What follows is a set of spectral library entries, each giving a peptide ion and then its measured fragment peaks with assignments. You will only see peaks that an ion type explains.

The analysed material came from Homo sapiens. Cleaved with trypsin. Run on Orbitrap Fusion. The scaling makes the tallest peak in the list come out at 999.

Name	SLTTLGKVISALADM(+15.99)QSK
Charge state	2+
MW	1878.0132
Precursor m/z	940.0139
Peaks
129.102;241 (y1-H2O) | 173.128;495 (a2) | 186.123;273 (GK internal) | 201.123;542 (b2) | 234.144;247 (y2)
284.160;260 (b3-H2O) | 302.170;278 (b3) | 385.207;999 (b4-H2O) | 403.218;275 (b4) | 445.239;227 (y4-CH4SO)
498.292;325 (b5-H2O) | 509.238;459 (y4) | 560.266;236 (y5-CH4SO) | 695.306;382 (y6) | 782.473;238 (b8-H2O)
800.488;621 (b8) | 808.386;207 (y7) | 815.422;205 (y8-CH4SO) | 879.420;201 (y8) | 902.453;590 (y9-CH4SO)
908.014;403 (precursor-CH4SO++) | 966.456;471 (y9) | 1015.546;439 (y10-CH4SO) | 1079.537;610 (y10) | 1114.608;444 (y11-CH4SO)
1115.614;467 (y11-CH4SO iso1) | 1178.612;453 (y11) | 1299.718;397 (y13-CH4SO) | 1363.723;343 (y13) | 1364.722;474 (y13 iso1)
Estimated probability: 99%